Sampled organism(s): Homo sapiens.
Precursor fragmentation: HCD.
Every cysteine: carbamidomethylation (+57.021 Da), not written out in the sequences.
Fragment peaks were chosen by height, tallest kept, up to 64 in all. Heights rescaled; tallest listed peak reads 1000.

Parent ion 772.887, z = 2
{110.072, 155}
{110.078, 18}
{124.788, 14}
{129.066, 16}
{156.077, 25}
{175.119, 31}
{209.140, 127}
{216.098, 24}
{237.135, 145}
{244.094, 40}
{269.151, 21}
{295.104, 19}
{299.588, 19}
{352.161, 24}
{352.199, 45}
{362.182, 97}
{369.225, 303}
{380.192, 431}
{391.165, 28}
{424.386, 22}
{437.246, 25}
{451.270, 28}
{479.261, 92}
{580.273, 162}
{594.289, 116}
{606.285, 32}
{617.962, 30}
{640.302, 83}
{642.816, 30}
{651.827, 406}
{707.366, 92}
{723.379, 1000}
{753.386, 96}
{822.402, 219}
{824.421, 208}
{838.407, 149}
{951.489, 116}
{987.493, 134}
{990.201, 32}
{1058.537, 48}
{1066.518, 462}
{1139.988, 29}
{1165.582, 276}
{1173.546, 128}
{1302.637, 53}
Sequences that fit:
- LEHVDLDPQEPPR [near certain, 99%]
Elemental formula: C67H105N19O23
Calculated mass: 1543.7631 Da
Species: Homo sapiens
Neutral mass: 1543.759 Da
Assignments:
  723.379 y6
  1066.518 y9
  380.192 b3
  651.827 y11^2
  369.225 y3
  1165.582 y10
  822.402 b7
  580.273 b10-NH3^2
  110.072 immonium H
  838.407 y7
  237.135 internal HV
  209.140 internal HV-CO
  951.489 y8
  594.289 b5
  362.182 b3-H2O
  707.366 b6
  479.261 b4
  1302.637 y11
  352.199 a3
  175.119 y1
  642.816 y11-H2O^2
  451.270 a4
  352.161 internal HVD